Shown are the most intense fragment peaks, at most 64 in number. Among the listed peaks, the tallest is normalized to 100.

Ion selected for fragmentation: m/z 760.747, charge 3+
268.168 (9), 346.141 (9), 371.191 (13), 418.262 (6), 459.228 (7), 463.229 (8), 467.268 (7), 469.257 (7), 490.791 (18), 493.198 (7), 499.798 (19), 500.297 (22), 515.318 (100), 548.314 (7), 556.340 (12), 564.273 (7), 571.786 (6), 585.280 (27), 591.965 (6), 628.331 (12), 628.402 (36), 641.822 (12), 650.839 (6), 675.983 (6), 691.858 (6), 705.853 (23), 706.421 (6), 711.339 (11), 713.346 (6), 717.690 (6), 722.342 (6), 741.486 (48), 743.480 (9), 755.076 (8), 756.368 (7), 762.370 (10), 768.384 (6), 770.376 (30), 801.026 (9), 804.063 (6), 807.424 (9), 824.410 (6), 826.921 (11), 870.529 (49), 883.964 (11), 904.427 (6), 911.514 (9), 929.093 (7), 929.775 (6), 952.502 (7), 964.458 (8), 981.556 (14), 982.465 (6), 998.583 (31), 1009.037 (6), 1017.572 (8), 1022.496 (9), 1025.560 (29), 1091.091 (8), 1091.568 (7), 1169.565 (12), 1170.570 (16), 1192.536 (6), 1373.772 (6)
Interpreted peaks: 418.262 = y4, 515.318 = y5 +P, 628.402 = y6 +L, 741.486 = y7 +L, 870.529 = y8 +E, 998.583 = y9 +Q, 499.798 = y9(2+), 556.340 = y10(2+) +I, 1373.772 = y12 +N(deam)F, 911.514 = y16(2+), 1025.560 = y18(2+) +DI, 1091.091 = y19(2+) +M, 346.141 = b3 +VMD, 459.228 = b4 +I, 1022.496 = b9, 1169.565 = b10 +F, 585.280 = b10(2+), 641.822 = b11(2+) +I, 705.853 = b12(2+) +Q, 770.376 = b13(2+) +E, 826.921 = b14(2+) +L, 981.556 = y9-NH3, 490.791 = y9-H2O(2+), 755.076 = prec-NH3(3+), 268.168 = PAV internal, 371.191 = IQE internal, 463.229 = DIPH internal, 564.273 = PHITN(deam) internal, 500.297 = y9(2+) 13C, 1170.570 = b10 13C
Call: VMDIPHITN(deam)FIQELLPAVTK (almost certain)
PTMs: deamidation on N9; Monoisotopic mass: 2279.2235 Da; Explained intensity: 71%; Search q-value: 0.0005; Observed mass: 2279.219 Da; Order taken from the database: P5-T8, A17-K20

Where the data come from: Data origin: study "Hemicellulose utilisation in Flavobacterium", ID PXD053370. Biological source: Flavobacterium sp. F52. Whole-cell proteomics of Flavobacterium strains grown on xyloglucan versus glucose as sole carbon source to identify the machinery for xyloglucan utilisation. Triplicate cultures were compared by label-free quantification, revealing an induced polysaccharide utilisation locus (XyGUL). Recorded for this sample: strain: DSM2064 (UW101); material: whole cells; medium: minimal A medium with glucose. Protein cleavage by trypsin. These spectra were measured on Orbitrap Fusion.